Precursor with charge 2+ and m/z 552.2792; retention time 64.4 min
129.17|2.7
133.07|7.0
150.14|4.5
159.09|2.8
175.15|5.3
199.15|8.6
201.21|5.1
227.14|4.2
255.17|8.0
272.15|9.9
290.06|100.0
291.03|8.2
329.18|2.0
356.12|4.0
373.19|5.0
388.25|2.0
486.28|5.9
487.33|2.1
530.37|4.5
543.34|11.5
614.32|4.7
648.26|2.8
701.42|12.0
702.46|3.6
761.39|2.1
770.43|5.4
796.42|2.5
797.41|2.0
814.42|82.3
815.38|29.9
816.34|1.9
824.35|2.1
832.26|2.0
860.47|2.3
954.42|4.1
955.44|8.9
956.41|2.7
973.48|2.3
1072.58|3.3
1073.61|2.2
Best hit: [Carbamyl]-MDLSQLTPR
Reliability: about even
Measured neutral mass: 1102.544 Da
Labelled peaks:
129.17|2.7 [unassigned]
133.07|7.0 [unassigned]
150.14|4.5 [unassigned]
159.09|2.8 [unassigned]
175.15|5.3 [unassigned]
199.15|8.6 [unassigned]
201.21|5.1 [unassigned]
227.14|4.2 [unassigned]
255.17|8.0 [y2-NH3+]
272.15|9.9 [y2+]
290.06|100.0 [b2+]
291.03|8.2 [unassigned]
329.18|2.0 [unassigned]
356.12|4.0 [y3-NH3+]
373.19|5.0 [y3+]
388.25|2.0 [unassigned]
486.28|5.9 [y4+]
487.33|2.1 [y4+ isotope]
530.37|4.5 [unassigned]
543.34|11.5 [parent-H2O++]
614.32|4.7 [y5+]
648.26|2.8 [unassigned]
701.42|12.0 [y6+]
702.46|3.6 [y6+ isotope]
761.39|2.1 [unassigned]
770.43|5.4 [unassigned]
796.42|2.5 [y7-H2O+]
797.41|2.0 [unassigned]
814.42|82.3 [y7+]
815.38|29.9 [unassigned]
816.34|1.9 [unassigned]
824.35|2.1 [unassigned]
832.26|2.0 [b7+]
860.47|2.3 [unassigned]
954.42|4.1 [unassigned]
955.44|8.9 [unassigned]
956.41|2.7 [unassigned]
973.48|2.3 [unassigned]
1072.58|3.3 [unassigned]
1073.61|2.2 [unassigned]

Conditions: Digestion protease: trypsin. MS/MS on Orbitrap Fusion, fragmentation by HCD. Expect fragment mass errors of up to 0.5 m/z.